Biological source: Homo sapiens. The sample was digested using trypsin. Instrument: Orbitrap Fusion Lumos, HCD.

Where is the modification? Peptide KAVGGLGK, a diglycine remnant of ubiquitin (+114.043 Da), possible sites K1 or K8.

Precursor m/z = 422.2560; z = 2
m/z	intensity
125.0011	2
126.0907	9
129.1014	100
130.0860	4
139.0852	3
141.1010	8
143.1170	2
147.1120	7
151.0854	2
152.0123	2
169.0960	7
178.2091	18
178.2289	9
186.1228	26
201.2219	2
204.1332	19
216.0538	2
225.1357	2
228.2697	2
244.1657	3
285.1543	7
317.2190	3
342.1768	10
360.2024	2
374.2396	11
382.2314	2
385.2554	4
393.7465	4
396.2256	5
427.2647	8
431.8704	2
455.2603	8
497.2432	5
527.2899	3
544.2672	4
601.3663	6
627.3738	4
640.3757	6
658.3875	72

Ion(s) y_1 at 147.1120, y_2 at 204.1332 and y_4 at 374.2396: match for K1, no match for K8. The site is K1, and the peptide is written K[GG]AVGGLGK.

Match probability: 99%
Fragment annotation:
m/z 129.1014: y_1-H2O
m/z 130.0860: y_1-NH3
m/z 147.1120: y_1
m/z 186.1228: y_2-H2O
m/z 204.1332: y_2
m/z 317.2190: y_3
m/z 374.2396: y_4
m/z 385.2554: a_3
m/z 396.2256: b_3-NH3
m/z 527.2899: b_5
m/z 601.3663: y_7
m/z 640.3757: b_6